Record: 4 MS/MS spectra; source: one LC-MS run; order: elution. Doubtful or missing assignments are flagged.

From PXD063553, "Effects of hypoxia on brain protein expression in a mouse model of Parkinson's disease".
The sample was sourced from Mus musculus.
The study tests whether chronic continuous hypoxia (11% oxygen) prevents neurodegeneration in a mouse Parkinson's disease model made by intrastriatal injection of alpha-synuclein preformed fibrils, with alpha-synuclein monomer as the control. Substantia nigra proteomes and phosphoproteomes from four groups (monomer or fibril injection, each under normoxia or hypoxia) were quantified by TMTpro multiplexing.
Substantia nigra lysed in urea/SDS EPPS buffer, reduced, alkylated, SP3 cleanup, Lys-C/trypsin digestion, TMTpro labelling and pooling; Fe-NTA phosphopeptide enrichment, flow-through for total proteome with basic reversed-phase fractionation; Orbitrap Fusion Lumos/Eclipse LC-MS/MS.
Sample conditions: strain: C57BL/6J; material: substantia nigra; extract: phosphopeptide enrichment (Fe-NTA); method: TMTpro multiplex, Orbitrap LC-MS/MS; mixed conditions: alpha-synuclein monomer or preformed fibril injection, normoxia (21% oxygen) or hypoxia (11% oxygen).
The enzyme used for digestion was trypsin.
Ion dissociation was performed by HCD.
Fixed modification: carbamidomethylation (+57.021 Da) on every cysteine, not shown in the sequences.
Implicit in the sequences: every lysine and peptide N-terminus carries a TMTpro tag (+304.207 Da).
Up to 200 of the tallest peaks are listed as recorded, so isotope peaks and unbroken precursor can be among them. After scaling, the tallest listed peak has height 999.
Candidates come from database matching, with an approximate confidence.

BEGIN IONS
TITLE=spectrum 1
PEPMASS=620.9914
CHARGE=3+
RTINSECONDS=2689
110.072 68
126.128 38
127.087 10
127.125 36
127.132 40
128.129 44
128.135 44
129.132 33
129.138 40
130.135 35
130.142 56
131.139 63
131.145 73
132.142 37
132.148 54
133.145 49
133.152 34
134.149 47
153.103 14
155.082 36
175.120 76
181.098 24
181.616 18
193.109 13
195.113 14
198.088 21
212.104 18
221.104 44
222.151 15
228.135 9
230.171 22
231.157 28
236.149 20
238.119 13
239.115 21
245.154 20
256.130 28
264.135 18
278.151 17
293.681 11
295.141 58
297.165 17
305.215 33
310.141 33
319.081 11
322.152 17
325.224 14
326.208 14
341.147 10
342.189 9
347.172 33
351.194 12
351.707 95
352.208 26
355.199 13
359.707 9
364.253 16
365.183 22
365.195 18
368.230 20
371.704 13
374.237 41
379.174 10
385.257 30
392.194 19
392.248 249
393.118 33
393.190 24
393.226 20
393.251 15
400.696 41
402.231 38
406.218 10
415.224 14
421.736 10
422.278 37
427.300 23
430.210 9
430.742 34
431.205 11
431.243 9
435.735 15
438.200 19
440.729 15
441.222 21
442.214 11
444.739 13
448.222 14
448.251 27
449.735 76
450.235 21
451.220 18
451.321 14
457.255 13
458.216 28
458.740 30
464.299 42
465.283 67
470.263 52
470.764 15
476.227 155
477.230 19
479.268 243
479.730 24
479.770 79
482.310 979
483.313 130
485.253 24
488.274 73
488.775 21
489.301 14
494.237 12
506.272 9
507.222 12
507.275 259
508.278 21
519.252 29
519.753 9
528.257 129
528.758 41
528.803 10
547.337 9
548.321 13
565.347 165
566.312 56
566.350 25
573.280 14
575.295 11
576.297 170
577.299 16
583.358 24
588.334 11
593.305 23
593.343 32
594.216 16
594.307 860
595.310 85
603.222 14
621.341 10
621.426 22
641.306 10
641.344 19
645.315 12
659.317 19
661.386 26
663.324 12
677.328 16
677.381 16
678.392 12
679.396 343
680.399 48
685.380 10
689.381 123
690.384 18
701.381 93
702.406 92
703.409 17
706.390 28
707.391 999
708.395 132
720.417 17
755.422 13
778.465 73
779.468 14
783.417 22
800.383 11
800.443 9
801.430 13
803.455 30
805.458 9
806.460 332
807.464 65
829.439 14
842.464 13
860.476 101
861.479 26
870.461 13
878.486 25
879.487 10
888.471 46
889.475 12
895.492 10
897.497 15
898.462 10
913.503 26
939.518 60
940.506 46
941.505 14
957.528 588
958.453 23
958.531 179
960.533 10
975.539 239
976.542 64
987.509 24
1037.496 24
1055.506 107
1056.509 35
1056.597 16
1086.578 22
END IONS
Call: SDSLVPGTHT[+79.9663]PPIR
P(correct): 0.95
Modifications: phosphorylation on T10
Explained intensity: 76%
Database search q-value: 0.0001
Measured neutral mass: 1859.952 Da
Fragment assignments:
imm(H)	110.072
tag reporter	126.128
int PG-CO	127.087
tag reporter	127.125
tag reporter	127.132
tag reporter	128.129
tag reporter	128.135
tag reporter	129.132
tag reporter	129.138
tag reporter	130.135
tag reporter	130.142
tag reporter	131.139
tag reporter	131.145
tag reporter	132.142
tag reporter	132.148
tag reporter	133.145
tag reporter	133.152
tag reporter	134.149
int PG	155.082
y1	175.120
int PP	195.113
int TH-H2O	221.104
int PGT-H2O	238.119
int TH	239.115
int PGT	256.130
tag ion	305.215
int HT[+79.9663]	319.081
y6-H3PO4(2+)	351.707
y6-H3PO4(2+) 13C	352.208
int VPGT	355.199
a1	364.253
y3-NH3	368.230
y3	385.257
b1	392.248
int PGTH	393.190
y6(2+)	400.696
y7-H3PO4(2+)	402.231
y8-H3PO4(2+)	430.742
y8-H3PO4(2+) 13C	431.243
y7-H2O(2+)	442.214
y7(2+)	451.220
y4-H2O	464.299
y4-NH3	465.283
y9-H3PO4(2+)	479.268
y8(2+)	479.730
y9-H3PO4(2+) 13C	479.770
y4	482.310
y4 13C	483.313
b2	507.275
b2 13C	508.278
y9-H2O(2+)	519.252
y9-H2O(2+) 13C	519.753
y9(2+)	528.257
y9(2+) 13C	528.758
y10-H3PO4(2+)	528.803
y5-H3PO4	565.347
a3	566.312
y5-H3PO4 13C	566.350
b3-H2O	576.297
b3-H2O 13C	577.299
prec-H3PO4(3+)	588.334
b3	594.307
b3 13C	595.310
b10-H3PO4(2+)	641.344
y5-H2O	645.315
y5	663.324
a4	679.396
a4 13C	680.399
b4-H2O	689.381
b4-H2O 13C	690.384
y6-H3PO4	702.406
y6-H3PO4 13C	703.409
b4	707.391
b4 13C	708.395
a5	778.465
a5 13C	779.468
y6	800.383
y7-H3PO4	803.455
b5	806.460
b5 13C	807.464
y8-H3PO4	860.476
y8-H3PO4 13C	861.479
y9-H3PO4	957.528
y8	958.453
y9-H3PO4 13C	958.531
b7	960.533
y9-H2O	1037.496
y9	1055.506
y9 13C	1056.509
y10-H3PO4	1056.597

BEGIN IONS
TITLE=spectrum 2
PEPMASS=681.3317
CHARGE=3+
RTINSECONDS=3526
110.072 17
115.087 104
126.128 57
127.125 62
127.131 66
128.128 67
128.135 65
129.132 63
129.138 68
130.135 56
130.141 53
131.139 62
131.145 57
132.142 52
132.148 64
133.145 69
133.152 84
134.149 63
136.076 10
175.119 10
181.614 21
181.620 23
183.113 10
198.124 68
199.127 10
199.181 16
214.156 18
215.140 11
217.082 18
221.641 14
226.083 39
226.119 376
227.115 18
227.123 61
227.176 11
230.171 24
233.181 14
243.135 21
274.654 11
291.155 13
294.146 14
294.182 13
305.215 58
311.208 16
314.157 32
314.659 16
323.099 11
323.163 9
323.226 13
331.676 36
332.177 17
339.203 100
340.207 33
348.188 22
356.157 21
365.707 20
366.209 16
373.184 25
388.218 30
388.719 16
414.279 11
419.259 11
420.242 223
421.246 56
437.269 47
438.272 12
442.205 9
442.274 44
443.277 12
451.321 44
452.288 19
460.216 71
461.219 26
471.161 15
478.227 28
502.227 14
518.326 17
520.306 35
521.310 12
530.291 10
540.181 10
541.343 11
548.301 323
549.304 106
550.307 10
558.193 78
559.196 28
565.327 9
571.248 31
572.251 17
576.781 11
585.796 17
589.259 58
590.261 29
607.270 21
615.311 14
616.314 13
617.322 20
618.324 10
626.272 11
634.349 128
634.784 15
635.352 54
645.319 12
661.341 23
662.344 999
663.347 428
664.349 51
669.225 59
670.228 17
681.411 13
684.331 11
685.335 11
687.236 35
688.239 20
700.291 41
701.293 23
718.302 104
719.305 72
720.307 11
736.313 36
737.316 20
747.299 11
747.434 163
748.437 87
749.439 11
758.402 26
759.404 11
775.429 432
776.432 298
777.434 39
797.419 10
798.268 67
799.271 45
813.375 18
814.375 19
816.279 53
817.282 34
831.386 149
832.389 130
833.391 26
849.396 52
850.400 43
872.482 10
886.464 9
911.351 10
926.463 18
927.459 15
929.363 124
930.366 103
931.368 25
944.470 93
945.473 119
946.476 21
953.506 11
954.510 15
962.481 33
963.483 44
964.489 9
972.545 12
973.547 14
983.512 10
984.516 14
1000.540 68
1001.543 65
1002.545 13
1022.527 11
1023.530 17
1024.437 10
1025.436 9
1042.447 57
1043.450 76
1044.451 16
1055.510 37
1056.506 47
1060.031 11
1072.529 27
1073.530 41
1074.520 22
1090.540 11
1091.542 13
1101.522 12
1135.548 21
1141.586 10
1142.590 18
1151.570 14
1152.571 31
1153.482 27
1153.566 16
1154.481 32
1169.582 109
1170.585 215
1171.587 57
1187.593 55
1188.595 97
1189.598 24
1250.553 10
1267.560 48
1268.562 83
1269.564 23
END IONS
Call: DQNLPQILEESRS[+79.9663]E
P(correct): 0.95
Modifications: phosphorylation on S13
Explained intensity: 73%
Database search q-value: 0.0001
Measured neutral mass: 2040.973 Da
Fragment assignments:
tag reporter	126.128
tag reporter	127.125
tag reporter	127.131
tag reporter	128.128
tag reporter	128.135
tag reporter	129.132
tag reporter	129.138
tag reporter	130.135
tag reporter	130.141
tag reporter	131.139
tag reporter	131.145
tag reporter	132.142
tag reporter	132.148
tag reporter	133.145
tag reporter	133.152
tag reporter	134.149
int PQ-CO	198.124
int PQ-CO 13C	199.127
int IL-CO	199.181
int LE-CO	215.140
y2-H3PO4	217.082
int PQ	226.119
int PQ 13C	227.123
int IL	227.176
int LE	243.135
tag ion	305.215
int LPQ	339.203
int LPQ 13C	340.207
y3-H3PO4	373.184
b1	420.242
b1 13C	421.246
int LPQI	452.288
y4-H3PO4	460.216
y4-H3PO4 13C	461.219
y3	471.161
int EESR	502.227
a2	520.306
a2 13C	521.310
b2-H2O	530.291
y4-H2O	540.181
b2	548.301
b2 13C	549.304
b2 13C2	550.307
y4	558.193
y4 13C	559.196
y5-H3PO4	589.259
y5-H3PO4 13C	590.261
a3	634.349
a3 13C	635.352
b3-NH3	645.319
b3	662.344
b3 13C	663.347
b3 13C2	664.349
y5-H2O	669.225
y5-H2O 13C	670.228
y5	687.236
y5 13C	688.239
y6-H3PO4	718.302
y6-H3PO4 13C	719.305
y6-H3PO4 13C2	720.307
a4	747.434
a4 13C	748.437
a4 13C2	749.439
b4-NH3	758.402
b4-NH3 13C	759.404
b4	775.429
b4 13C	776.432
b4 13C2	777.434
y6-H2O	798.268
y6-H2O 13C	799.271
y6	816.279
y6 13C	817.282
y7-H3PO4	831.386
y7-H3PO4 13C	832.389
y7-H3PO4 13C2	833.391
b5	872.482
y7-H2O	911.351
y7	929.363
y7 13C	930.366
y7 13C2	931.368
y8-H3PO4	944.470
a6	972.545
a6 13C	973.547
b6-NH3	983.512
b6	1000.540
b6 13C	1001.543
b6 13C2	1002.545
y8-H2O	1024.437
y8-H2O 13C	1025.436
y8	1042.447
y9-H3PO4	1072.529
y9-NH3	1153.482
y9-NH3 13C	1154.481
y10-H3PO4	1169.582
y10	1267.560

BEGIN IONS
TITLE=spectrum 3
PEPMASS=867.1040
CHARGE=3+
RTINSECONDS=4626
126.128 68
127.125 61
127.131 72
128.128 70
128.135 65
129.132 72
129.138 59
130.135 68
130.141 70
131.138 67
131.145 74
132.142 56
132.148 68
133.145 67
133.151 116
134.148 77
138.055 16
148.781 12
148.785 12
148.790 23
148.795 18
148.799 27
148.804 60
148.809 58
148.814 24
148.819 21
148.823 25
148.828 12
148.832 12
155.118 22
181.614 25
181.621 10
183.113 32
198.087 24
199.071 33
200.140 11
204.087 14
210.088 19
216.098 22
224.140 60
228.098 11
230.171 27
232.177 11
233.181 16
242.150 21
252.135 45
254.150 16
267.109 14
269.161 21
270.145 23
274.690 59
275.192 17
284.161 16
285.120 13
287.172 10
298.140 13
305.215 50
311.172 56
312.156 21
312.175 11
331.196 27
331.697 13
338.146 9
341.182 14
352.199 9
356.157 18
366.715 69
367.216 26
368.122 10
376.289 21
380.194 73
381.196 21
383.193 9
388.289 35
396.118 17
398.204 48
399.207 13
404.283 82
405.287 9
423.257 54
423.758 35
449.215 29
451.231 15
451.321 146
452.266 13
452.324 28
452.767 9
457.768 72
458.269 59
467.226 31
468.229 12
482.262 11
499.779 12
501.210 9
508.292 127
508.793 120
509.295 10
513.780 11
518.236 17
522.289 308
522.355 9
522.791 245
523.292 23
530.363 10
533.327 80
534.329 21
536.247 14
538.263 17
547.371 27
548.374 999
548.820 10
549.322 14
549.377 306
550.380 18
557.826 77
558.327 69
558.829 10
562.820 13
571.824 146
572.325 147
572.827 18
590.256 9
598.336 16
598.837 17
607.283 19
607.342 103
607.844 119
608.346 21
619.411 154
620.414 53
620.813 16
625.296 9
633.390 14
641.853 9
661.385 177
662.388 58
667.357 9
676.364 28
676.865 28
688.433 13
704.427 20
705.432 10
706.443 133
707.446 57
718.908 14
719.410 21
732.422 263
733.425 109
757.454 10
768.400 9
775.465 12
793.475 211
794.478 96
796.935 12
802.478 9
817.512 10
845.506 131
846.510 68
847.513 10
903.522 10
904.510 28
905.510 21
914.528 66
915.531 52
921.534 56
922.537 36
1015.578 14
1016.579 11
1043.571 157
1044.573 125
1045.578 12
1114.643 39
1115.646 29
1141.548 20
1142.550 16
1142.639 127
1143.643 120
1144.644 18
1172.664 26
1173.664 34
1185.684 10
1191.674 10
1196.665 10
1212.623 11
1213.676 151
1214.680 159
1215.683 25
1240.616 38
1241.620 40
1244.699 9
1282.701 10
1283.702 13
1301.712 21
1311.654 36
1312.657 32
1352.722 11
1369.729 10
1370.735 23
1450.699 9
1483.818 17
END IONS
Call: VEQALS[+79.9663]EVASS[+79.9663]LQSSAPK
P(correct): 0.55
Next best: VEQALS[+79.9663]EVAS[+79.9663]SLQSSAPK 0.45
Too few site-determining ions to place the modification firmly.
Measured neutral mass: 2598.290 Da
Fragment assignments (best match):
tag reporter	126.128
tag reporter	127.125
tag reporter	127.131
tag reporter	128.128
tag reporter	128.135
tag reporter	129.132
tag reporter	129.138
tag reporter	130.135
tag reporter	130.141
tag reporter	131.138
tag reporter	131.145
tag reporter	132.142
tag reporter	132.148
tag reporter	133.145
tag reporter	133.151
tag reporter	134.148
int QS-H2O	198.087
int QS	216.098
int LQ	242.150
y2(2+)	274.690
y2(2+) 13C	275.192
tag ion	305.215
int SS[+79.9663]L	368.122
a1	376.289
int S[+79.9663]EV	396.118
b1	404.283
b1 13C	405.287
y1	451.321
y6-H2O(2+)	452.266
y1 13C	452.324
y6-H2O(2+) 13C	452.767
y2-H2O	530.363
b2	533.327
b2 13C	534.329
y2	548.374
y2 13C	549.377
y2 13C2	550.380
y3	619.411
y3 13C	620.414
a3	633.390
b3	661.385
b3 13C	662.388
y4-H2O	688.433
a4	704.427
a4 13C	705.432
y4	706.443
y4 13C	707.446
b4	732.422
b4 13C	733.425
y5-H2O	775.465
y5	793.475
y5 13C	794.478
a5	817.512
b5	845.506
b5 13C	846.510
b5 13C2	847.513
y6-H2O	903.522
y6-NH3	904.510
y6-NH3 13C	905.510
b6-H3PO4	914.528
b6-H3PO4 13C	915.531
y6	921.534
y6 13C	922.537
b7-H3PO4	1043.571
b7-H3PO4 13C	1044.573
b7-H3PO4 13C2	1045.578
b7	1141.548
b7 13C	1142.550
b8-H3PO4	1142.639
b8-H3PO4 13C	1143.643
b8-H3PO4 13C2	1144.644
a8	1212.623
b9-H3PO4	1213.676
b9-H3PO4 13C	1214.680
b9-H3PO4 13C2	1215.683
b8	1240.616
b8 13C	1241.620
b9	1311.654
b9 13C	1312.657

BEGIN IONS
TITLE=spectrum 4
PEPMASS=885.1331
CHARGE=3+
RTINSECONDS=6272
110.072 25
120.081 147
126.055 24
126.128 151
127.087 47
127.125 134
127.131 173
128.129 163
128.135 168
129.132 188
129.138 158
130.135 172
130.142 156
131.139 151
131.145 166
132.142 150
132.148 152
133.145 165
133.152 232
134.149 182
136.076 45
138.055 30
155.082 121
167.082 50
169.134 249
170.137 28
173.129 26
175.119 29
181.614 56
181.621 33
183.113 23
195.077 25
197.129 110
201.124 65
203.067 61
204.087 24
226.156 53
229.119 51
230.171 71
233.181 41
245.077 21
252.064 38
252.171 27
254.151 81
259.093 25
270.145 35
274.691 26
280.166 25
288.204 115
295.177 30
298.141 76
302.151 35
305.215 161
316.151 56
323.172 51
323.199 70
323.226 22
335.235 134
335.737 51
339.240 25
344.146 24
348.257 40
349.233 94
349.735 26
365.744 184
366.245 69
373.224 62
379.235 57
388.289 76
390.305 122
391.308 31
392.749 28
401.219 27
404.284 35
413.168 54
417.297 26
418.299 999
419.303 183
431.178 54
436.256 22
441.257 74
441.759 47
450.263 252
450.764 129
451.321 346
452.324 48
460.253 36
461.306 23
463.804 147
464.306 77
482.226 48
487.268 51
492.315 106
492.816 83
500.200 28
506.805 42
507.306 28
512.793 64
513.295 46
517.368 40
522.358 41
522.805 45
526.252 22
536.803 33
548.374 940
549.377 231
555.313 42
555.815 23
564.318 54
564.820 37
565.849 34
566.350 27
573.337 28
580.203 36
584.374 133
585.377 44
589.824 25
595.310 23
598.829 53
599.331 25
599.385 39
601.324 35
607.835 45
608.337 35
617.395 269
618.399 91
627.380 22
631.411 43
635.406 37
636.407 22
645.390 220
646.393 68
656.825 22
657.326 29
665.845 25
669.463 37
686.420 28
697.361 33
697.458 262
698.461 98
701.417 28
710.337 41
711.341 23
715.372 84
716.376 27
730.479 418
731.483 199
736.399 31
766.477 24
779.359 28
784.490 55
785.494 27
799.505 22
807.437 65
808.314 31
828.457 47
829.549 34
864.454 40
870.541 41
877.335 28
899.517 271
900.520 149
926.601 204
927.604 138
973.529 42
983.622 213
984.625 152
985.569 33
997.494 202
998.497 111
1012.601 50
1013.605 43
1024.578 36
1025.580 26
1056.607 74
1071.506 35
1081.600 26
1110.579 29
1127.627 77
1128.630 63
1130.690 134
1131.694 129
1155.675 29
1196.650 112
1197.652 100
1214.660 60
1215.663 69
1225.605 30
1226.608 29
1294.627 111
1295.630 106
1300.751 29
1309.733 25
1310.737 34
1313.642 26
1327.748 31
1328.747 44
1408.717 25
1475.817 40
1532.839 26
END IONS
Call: LPS[+79.9663]ISDLDSIFGPVLS[+79.9663]PK
P(correct): 0.98
Modifications: phosphorylation on S3 and phosphorylation on S16
Explained intensity: 73%
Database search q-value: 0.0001
Measured neutral mass: 2652.377 Da
Fragment assignments:
imm(F)	120.081
tag reporter	126.128
int GP-CO	127.087
tag reporter	127.125
tag reporter	127.131
tag reporter	128.129
tag reporter	128.135
tag reporter	129.132
tag reporter	129.138
tag reporter	130.135
tag reporter	130.142
tag reporter	131.139
tag reporter	131.145
tag reporter	132.142
tag reporter	132.148
tag reporter	133.145
tag reporter	133.152
tag reporter	134.149
int GP	155.082
int PV-CO	169.134
int PV-CO 13C	170.137
int IS-CO	173.129
int IS-H2O	183.113
int PV	197.129
int IS	201.124
int SD	203.067
int DL	229.119
int GPV	254.151
y2(2+)	274.691
int ISD-H2O	298.141
int FGP	302.151
tag ion	305.215
int ISD	316.151
int DLD	344.146
y4-H3PO4(2+)	365.744
y4-H3PO4(2+) 13C	366.245
a1	390.305
a1 13C	391.308
int FGPV	401.219
b1	418.299
b1 13C	419.303
int SDLD	431.178
y1	451.321
y1 13C	452.324
y6-H3PO4(2+)	463.804
y6-H3PO4(2+) 13C	464.306
y7-H3PO4(2+)	492.315
y7-H3PO4(2+) 13C	492.816
y6(2+)	512.793
y6(2+) 13C	513.295
y2	548.374
y2 13C	549.377
y8-H3PO4(2+)	565.849
y8-H3PO4(2+) 13C	566.350
int PS[+79.9663]ISD	580.203
b3-H3PO4	584.374
b3-H3PO4 13C	585.377
y3-H3PO4	617.395
y3-H3PO4 13C	618.399
y3-H2O	697.361
b4-H3PO4	697.458
b4-H3PO4 13C	698.461
y3	715.372
y3 13C	716.376
y4-H3PO4	730.479
y4-H3PO4 13C	731.483
b5-H3PO4	784.490
b5-H3PO4 13C	785.494
y4	828.457
y5-H3PO4	829.549
b5-H2O	864.454
b6-H3PO4	899.517
b6-H3PO4 13C	900.520
y6-H3PO4	926.601
y6-H3PO4 13C	927.604
y7-H3PO4	983.622
y7-H3PO4 13C	984.625
b6	997.494
b6 13C	998.497
b7-H3PO4	1012.601
b7-H3PO4 13C	1013.605
y6	1024.578
y6 13C	1025.580
y7	1081.600
b7	1110.579
b8-H3PO4	1127.627
b8-H3PO4 13C	1128.630
y8-H3PO4	1130.690
y8-H3PO4 13C	1131.694
b9-H3PO4	1214.660
b9-H3PO4 13C	1215.663
b8	1225.605
b8 13C	1226.608
b9-H2O	1294.627
b9-H2O 13C	1295.630
b10-H3PO4	1327.748
b10-H3PO4 13C	1328.747